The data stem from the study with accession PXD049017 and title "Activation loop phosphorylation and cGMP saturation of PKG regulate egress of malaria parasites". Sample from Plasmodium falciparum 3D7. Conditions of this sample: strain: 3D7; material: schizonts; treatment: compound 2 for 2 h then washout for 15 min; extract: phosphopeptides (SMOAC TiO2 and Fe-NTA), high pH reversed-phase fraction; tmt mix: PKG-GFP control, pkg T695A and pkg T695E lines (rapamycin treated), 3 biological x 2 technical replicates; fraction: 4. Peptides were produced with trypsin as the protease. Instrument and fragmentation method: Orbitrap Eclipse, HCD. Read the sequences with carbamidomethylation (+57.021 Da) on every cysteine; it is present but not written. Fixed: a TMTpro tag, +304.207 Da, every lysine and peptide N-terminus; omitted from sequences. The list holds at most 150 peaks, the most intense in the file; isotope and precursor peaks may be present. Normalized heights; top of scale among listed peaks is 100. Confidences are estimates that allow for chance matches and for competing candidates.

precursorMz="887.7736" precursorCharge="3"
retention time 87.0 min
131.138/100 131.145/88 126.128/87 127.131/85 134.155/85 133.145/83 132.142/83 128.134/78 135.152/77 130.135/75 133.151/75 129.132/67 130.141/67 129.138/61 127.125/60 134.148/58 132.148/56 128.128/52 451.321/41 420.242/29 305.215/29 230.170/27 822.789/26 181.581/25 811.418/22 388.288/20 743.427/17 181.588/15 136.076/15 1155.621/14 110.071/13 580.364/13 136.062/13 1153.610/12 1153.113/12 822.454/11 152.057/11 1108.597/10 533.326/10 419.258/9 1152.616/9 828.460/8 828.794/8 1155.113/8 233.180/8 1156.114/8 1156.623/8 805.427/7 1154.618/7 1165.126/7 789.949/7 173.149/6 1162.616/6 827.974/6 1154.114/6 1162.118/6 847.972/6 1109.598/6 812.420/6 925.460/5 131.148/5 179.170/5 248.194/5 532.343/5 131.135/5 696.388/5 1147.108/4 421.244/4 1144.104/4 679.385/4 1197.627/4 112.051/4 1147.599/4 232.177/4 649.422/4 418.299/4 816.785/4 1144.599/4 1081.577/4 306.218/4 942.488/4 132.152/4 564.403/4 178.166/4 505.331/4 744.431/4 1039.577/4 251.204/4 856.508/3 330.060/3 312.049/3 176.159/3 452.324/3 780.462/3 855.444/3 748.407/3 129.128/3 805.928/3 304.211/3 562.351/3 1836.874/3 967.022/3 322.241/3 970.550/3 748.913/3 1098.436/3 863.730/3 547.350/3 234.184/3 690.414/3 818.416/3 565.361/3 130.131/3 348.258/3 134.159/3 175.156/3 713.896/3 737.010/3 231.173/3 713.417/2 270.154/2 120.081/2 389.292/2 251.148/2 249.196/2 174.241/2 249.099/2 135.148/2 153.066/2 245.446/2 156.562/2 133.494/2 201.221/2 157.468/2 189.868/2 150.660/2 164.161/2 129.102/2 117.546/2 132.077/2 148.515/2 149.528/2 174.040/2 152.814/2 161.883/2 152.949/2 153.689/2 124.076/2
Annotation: 131.138 = reporter, 131.145 = reporter, 126.128 = reporter, 127.131 = reporter, 134.155 = reporter, 133.145 = reporter, 132.142 = reporter, 128.134 = reporter, 135.152 = reporter, 130.135 = reporter, 133.151 = reporter, 129.132 = reporter, 130.141 = reporter, 129.138 = reporter, 127.125 = reporter, 134.148 = reporter, 132.148 = reporter, 128.128 = reporter, 451.321 = y1, 420.242 = b1, 305.215 = intact tag, 811.418 = b4, 743.427 = y3, 136.076 = immonium Y, 580.364 = y2, 533.326 = b2, 812.420 = b4 M+1, 925.460 = b5, 131.148 = reporter, 131.135 = reporter, 696.388 = b3, 421.244 = b1 M+1, 679.385 = b6^2, 306.218 = intact tag M+1, 132.152 = reporter, 505.331 = a2, 744.431 = y3 M+1, 1039.577 = y6-H3PO4, 856.508 = y4, 452.324 = y1 M+1, 129.128 = reporter, 562.351 = y2-H2O, 970.550 = y5, 130.131 = reporter, 134.159 = reporter, 713.896 = b7-H3PO4^2, 135.148 = reporter
Best hit: DIYDNKS(+79.97)S(+79.97)NIYEK
Estimated confidence: firm, 99%
Modified residues: phosphorylation on S7 and phosphorylation on S8
Monoisotopic mass: 2660.2958 Da
Error: +1.2 ppm
Explained intensity: 74%
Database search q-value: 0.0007
Protein's organism: Plasmodium falciparum